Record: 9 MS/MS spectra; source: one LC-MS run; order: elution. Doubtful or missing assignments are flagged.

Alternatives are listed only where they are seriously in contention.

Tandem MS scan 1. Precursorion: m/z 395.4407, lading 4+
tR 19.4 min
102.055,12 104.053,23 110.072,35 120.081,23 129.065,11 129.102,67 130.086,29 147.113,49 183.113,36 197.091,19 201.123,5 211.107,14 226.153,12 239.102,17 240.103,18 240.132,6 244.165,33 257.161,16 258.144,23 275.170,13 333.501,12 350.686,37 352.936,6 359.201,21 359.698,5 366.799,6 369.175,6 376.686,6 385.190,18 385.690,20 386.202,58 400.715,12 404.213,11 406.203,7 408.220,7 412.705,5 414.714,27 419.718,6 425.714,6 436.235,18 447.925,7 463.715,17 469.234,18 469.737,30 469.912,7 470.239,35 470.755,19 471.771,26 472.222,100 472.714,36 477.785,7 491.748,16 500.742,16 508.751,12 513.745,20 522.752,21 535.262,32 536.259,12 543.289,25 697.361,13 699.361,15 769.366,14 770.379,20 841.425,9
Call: RSRWNQDTMEQK
Certainty: 99%
Error: -2.0 ppm
Labelled peaks:
ion	m/z
immonium E	102.055
immonium M	104.053
y1-H2O	129.102
y1-NH3	130.086
y1	147.113
y2-H2O	257.161
y2-NH3	258.144
y2	275.170
b5²⁺	350.686
y3-H2O	386.202
y3	404.213
b6-NH3²⁺	406.203
b6²⁺	414.714
b7-NH3²⁺	463.715
b7²⁺	472.222
b8-H2O²⁺	513.745
b8²⁺	522.752
y4	535.262

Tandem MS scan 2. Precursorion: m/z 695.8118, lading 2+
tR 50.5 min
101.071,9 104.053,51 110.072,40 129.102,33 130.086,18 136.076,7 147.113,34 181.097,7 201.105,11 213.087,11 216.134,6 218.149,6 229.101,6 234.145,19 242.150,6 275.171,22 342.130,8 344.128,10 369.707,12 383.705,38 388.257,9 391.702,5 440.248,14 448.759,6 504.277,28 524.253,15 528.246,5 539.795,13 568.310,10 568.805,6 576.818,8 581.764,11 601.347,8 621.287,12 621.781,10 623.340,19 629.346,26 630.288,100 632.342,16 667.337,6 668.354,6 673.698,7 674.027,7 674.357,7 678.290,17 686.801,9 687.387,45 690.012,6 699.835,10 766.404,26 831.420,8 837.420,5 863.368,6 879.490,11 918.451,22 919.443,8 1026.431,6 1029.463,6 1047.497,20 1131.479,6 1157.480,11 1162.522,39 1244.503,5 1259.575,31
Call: MPDESFRMYSK
Certainty: 99%
Error: +2.4 ppm
Labelled peaks:
ion	m/z
immonium M	104.053
y1-H2O	129.102
y1-NH3	130.086
immonium Y	136.076
y1	147.113
a2	201.105
internal PD	213.087
y2-H2O	216.134
b2	229.101
y2	234.145
internal PDE	342.130
b3	344.128
y8²⁺	524.253
y4	528.246
y9²⁺	581.764
y10-H2O²⁺	621.287
y10-NH3²⁺	621.781
y10²⁺	630.288
precursor-H2O²⁺	686.801
y6	831.420
b7	863.368
y7	918.451
y8	1047.497
b9	1157.480
y9	1162.522
b10	1244.503
y10	1259.575

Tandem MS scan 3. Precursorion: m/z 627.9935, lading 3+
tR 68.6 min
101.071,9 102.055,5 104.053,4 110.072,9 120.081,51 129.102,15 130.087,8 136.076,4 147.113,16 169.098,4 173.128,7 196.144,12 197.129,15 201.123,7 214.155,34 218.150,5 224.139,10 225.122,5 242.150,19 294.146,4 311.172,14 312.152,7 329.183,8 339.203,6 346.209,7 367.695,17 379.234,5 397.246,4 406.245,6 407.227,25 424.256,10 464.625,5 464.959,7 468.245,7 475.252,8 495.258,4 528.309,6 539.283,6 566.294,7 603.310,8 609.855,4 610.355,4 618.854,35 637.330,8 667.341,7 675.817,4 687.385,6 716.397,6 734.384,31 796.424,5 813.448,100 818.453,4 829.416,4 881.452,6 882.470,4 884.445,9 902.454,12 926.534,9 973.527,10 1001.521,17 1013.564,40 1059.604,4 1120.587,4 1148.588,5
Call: AALSRVCGGSVFPAAGAGYK
Certainty: 90%
Error: +1.0 ppm
Labelled peaks:
ion	m/z
immonium F	120.081
y1-H2O	129.102
y1-NH3	130.087
immonium Y	136.076
y1	147.113
y8²⁺	367.695
y5	495.258
y6	566.294
y7	637.330
y8	734.384
y9	881.452
b10-H2O	884.445
b10	902.454
a11	973.527
b11	1001.521
a12	1120.587
b12	1148.588
Apparently also in the isolation window: QLSLPLQEAQK/2 at m/z 627.86, with b2 242.150, b3 329.183, y3 346.209, y4 475.252, y5 603.310, y6 716.397, y7 813.448, y8 926.534, y9 1013.564

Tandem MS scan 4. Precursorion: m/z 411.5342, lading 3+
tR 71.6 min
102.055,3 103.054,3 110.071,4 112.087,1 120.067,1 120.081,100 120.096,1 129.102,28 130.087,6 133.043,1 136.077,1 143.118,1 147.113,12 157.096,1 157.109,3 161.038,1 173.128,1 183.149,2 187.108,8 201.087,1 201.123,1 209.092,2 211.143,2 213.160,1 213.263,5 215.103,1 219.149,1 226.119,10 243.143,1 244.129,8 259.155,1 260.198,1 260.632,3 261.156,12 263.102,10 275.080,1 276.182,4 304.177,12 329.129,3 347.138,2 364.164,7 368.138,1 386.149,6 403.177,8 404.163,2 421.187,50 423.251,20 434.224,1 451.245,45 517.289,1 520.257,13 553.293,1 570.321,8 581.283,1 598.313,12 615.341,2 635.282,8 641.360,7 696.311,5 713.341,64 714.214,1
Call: RFFFDVGCNK
Certainty: 99%
Error: -0.0 ppm
Labelled peaks:
ion	m/z
immonium R-NH3	112.087
immonium F	120.081
y1-H2O	129.102
y1-NH3	130.087
internal GC-CO	133.043
y1	147.113
internal VG	157.096
internal GC	161.038
internal DV-CO	187.108
internal DV	215.103
y2-NH3	244.129
y5²⁺	260.632
y2	261.156
internal FD	263.102
internal GCN	275.080
a2	276.182
b2	304.177
y3-NH3	347.138
y3	364.164
y4-H2O	403.177
y4-NH3	404.163
y4	421.187
a3	423.251
b3	451.245
y5	520.257
a4	570.321
b4-NH3	581.283
b4	598.313
y6	635.282
b5-NH3	696.311
b5	713.341

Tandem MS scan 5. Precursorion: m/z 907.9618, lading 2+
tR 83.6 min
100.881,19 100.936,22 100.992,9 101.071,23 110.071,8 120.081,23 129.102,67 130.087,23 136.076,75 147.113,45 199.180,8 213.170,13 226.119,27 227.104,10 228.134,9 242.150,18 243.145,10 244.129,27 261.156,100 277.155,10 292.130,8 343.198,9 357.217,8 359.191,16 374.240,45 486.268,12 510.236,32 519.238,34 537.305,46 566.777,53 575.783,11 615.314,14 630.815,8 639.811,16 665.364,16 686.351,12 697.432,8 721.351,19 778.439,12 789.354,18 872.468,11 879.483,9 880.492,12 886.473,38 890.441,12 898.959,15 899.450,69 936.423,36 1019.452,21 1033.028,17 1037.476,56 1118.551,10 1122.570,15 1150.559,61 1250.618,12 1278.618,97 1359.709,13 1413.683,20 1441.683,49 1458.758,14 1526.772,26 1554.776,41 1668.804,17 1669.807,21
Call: RSIEEACFTLQYLNK
Certainty: 99%
Error: +3.2 ppm
Labelled peaks:
ion	m/z
immonium Q	101.071
immonium F	120.081
y1-H2O	129.102
y1-NH3	130.087
immonium Y	136.076
y1	147.113
internal LN	228.134
internal LQ	242.150
y2-H2O	243.145
y2-NH3	244.129
y2	261.156
internal YL	277.155
internal QY	292.130
internal TLQ	343.198
y3-NH3	357.217
y3	374.240
b4	486.268
b9-H2O²⁺	510.236
b9²⁺	519.238
y4	537.305
b10-H2O²⁺	566.777
b10²⁺	575.783
b5	615.314
b11-H2O²⁺	630.815
b11²⁺	639.811
y5	665.364
b6	686.351
b12²⁺	721.351
y6	778.439
b7	789.354
y7	879.483
precursor-H2O²⁺	898.959
precursor-NH3²⁺	899.450
b8	936.423
b9-H2O	1019.452
b9	1037.476
a10	1122.570
b10	1150.559
a11	1250.618
b11	1278.618
a12	1413.683
b12	1441.683
a13	1526.772
b13	1554.776
b14	1668.804
b14 M+1	1669.807

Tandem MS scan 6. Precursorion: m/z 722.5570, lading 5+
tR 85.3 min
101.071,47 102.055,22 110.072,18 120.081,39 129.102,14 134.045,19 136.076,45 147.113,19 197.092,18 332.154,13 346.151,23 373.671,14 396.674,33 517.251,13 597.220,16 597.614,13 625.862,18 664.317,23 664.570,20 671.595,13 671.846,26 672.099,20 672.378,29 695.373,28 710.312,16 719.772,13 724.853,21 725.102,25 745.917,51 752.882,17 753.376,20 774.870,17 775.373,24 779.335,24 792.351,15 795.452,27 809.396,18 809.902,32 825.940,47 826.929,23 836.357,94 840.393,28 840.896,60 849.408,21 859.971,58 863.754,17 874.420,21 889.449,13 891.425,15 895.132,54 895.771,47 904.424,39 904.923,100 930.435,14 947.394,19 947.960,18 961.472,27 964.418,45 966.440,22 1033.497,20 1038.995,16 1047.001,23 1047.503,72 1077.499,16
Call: DTHDQLSEPSEVRSYVDPSTDERLSYTQLLK
Certainty: 60%
Labelled peaks:
ion	m/z
immonium Q	101.071
immonium E	102.055
immonium H	110.072
y1-H2O	129.102
immonium Y	136.076
y1	147.113
b5	597.220
y10²⁺	625.862
b6	710.312
b7-H2O	779.335
y14²⁺	825.940
y23³⁺	895.132

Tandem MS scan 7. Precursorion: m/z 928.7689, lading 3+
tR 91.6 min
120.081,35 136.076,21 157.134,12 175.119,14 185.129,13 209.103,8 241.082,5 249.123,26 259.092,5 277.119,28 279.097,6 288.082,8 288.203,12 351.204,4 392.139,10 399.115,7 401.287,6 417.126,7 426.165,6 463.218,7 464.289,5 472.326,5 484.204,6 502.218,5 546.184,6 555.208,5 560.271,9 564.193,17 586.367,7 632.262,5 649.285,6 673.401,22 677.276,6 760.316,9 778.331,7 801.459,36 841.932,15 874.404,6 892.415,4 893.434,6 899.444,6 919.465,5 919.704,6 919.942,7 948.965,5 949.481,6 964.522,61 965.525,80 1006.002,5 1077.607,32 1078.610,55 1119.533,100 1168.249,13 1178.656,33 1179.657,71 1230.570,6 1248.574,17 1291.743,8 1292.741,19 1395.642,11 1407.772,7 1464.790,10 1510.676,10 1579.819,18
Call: EEEEEELVDPLTTVREHCEQLEK
Certainty: 60%
Labelled peaks:
ion	m/z
b2-H2O	241.082
b2	259.092
y14²⁺	841.932
y15²⁺	899.444
y16²⁺	948.965
b12-H2O	1395.642
Apparently also in the isolation window: ALYDFEPENEGELGFK/2 at m/z 929.43, with b2 185.129, y3 351.204, b4 463.218, y4 464.289, y8 893.434, y10 1119.533, y11 1248.574, y13 1510.676

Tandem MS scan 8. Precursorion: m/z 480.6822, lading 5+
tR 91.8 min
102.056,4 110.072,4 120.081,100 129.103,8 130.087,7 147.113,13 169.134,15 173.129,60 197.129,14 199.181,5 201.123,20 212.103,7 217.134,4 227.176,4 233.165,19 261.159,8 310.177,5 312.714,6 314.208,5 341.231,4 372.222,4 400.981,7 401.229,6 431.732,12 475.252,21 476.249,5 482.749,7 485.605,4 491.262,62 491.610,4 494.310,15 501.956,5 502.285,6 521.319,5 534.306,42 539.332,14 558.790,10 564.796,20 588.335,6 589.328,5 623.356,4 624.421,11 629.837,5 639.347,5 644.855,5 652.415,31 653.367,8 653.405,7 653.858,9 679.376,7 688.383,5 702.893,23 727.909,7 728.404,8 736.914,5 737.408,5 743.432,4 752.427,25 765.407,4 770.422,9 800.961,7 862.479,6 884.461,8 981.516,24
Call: ALRPTIFPVVPRLLNRMYDK
Certainty: 90%
Error: +3.1 ppm
Labelled peaks:
ion	m/z
immonium F	120.081
y1-H2O	129.103
y1-NH3	130.087
y1	147.113
b3	341.231
y12³⁺	501.956
y12³⁺ M+1	502.285
b5-H2O	521.319
y13³⁺	534.306
b5	539.332
a6	624.421
b6	652.415
y10²⁺	653.367
y11²⁺	702.893
y12-H2O²⁺	743.432
y12²⁺	752.427
y13²⁺	800.961
Apparently also in the isolation window: SLIFPNFEPLHK/3 at m/z 481.27, with b2 201.123, b3 314.208, y4 494.310, y5 623.356, y6 770.422, y7 884.461, y8 981.516

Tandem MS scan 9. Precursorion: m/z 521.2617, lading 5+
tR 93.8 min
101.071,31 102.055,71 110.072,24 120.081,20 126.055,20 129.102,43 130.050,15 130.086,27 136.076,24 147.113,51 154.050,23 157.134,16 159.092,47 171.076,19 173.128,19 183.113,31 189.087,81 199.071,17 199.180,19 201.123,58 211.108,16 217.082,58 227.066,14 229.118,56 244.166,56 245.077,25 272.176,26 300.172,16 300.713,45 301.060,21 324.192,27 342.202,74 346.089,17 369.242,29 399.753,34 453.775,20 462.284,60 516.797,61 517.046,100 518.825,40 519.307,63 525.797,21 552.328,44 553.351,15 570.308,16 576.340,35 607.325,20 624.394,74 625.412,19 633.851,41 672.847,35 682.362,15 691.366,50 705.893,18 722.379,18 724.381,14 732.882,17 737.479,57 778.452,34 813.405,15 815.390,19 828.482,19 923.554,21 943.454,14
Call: SEDTAREIEQVMYHDWRLVPK
Certainty: 90%
Error: +2.9 ppm
Labelled peaks:
ion	m/z
immonium Q	101.071
immonium E	102.055
immonium H	110.072
y1-H2O	129.102
y1-NH3	130.086
immonium Y	136.076
y1	147.113
immonium W	159.092
a2	189.087
b2-H2O	199.071
b2	217.082
y2	244.166
y6²⁺	399.753
y8²⁺	525.797
y9²⁺	607.325
y10²⁺	672.847
y11²⁺	722.379
Apparently also in the isolation window: EVLLDEDDDLWIALRHK/4 at m/z 520.77, with b2 229.118, b3 342.202, y5 624.394, y6 737.479, y7 923.554

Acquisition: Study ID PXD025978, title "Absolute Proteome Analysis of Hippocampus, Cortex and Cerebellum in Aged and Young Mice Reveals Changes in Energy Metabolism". The sample was taken from Mus musculus. Sample conditions: strain: C57BL/10J; extract: SDS lysate, MED FASP LysC and trypsin digest. Cleaved with trypsin. Instrument used: Q Exactive HF. Fragmentation used: HCD.